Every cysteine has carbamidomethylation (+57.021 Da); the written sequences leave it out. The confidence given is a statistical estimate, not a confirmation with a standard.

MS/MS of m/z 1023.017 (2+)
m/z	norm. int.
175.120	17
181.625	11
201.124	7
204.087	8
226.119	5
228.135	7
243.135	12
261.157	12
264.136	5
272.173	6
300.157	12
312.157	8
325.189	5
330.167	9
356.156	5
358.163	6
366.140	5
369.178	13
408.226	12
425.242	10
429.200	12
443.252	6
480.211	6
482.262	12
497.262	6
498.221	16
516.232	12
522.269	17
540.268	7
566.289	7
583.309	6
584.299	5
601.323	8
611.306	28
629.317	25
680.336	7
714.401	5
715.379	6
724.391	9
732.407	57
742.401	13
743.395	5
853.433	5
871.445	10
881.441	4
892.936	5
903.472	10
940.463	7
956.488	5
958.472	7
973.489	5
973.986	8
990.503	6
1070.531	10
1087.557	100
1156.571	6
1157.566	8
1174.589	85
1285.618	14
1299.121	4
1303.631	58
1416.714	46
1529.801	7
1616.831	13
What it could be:
1. ADLESLLESPSGNPLNFNK - 0.99
PTMs: none
Elemental formula: C89H141N23O32
Share of listed intensity explained: 81%
Cleavages seen: 13 of 18
Neutral mass: 2044.019 Da
Order not fixed by the main ion series: A1-L3, G12-N13, P14-L15, N18-K19
Identified fragments: 261.16: y2 | 408.23: y3 | 522.27: y4 | 732.41: y6 | 903.47: y8 | 990.50: y9 | 1087.56: y10 | 1174.59: y11 | 1303.63: y12 | 1416.71: y13 | 1529.80: y14 | 1616.83: y15 | 300.16: b3 | 429.20: b4 | 516.23: b5 | 629.32: b6 | 742.40: b7 | 871.45: b8 | 958.47: b9 | 715.38: y6-NH3 | 1070.53: y10-NH3 | 1156.57: y11-H2O | 1157.57: y11-NH3 | 1285.62: y12-H2O | 498.22: b5-H2O | 611.31: b6-H2O | 724.39: b7-H2O | 853.43: b8-H2O | 940.46: b9-H2O | 601.32: a6 | 714.40: a7 | 201.12: internal SL | 228.14: internal LN | 243.14: internal LE | 312.16: internal LES-H2O | 325.19: internal NPL | 330.17: internal LES | 356.16: internal PSGN | 358.16: internal DLE | 443.25: internal LESL

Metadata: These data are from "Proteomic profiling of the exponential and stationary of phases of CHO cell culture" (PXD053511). Sample organism: Cricetulus griseus. Proteolysis: trypsin. Fragmentation was carried out by HCD, with Orbitrap Eclipse as the instrument.